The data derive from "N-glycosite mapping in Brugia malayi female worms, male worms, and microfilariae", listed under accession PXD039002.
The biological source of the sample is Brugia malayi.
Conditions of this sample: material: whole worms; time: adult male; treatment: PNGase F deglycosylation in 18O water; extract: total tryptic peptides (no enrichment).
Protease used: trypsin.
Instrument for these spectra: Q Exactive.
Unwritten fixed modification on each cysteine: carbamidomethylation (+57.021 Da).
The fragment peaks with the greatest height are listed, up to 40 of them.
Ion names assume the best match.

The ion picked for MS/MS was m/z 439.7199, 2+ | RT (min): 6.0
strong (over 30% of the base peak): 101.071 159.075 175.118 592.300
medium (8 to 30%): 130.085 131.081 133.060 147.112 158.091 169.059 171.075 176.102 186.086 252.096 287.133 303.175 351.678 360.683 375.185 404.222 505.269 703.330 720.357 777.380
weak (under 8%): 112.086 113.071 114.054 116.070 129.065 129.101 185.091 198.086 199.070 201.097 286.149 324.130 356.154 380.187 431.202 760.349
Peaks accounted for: 175.12 [y1], 303.18 [y2], 404.22 [y3], 505.27 [y4], 592.30 [y5], 720.36 [y6], 360.68 [y6^2+], 777.38 [y7], 159.08 [b2], 287.13 [b3], 158.09 [y1-NH3], 286.15 [y2-NH3], 703.33 [y6-NH3], 351.68 [y6-H2O^2+], 760.35 [y7-NH3], 380.19 [y7-H2O^2+], 356.15 [b4-H2O], 131.08 [a2], 431.20 [precursor-NH3^2+], 186.09 [GQ internal], 101.07 [Q immonium], 112.09 [R-NH3 immonium]
Possible identities:
* TGQSTTQR: 99%
Modified residues: none
Formula: C33H59N13O15
Explained intensity: 77%
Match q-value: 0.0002
From protein: Fibronectin type III domain containing protein (Bm4801, A0A4E9F3V9)
Protein positions: 2669-2676
Species: Brugia malayi
Neutral mass: 877.425 Da
Order taken from the database: none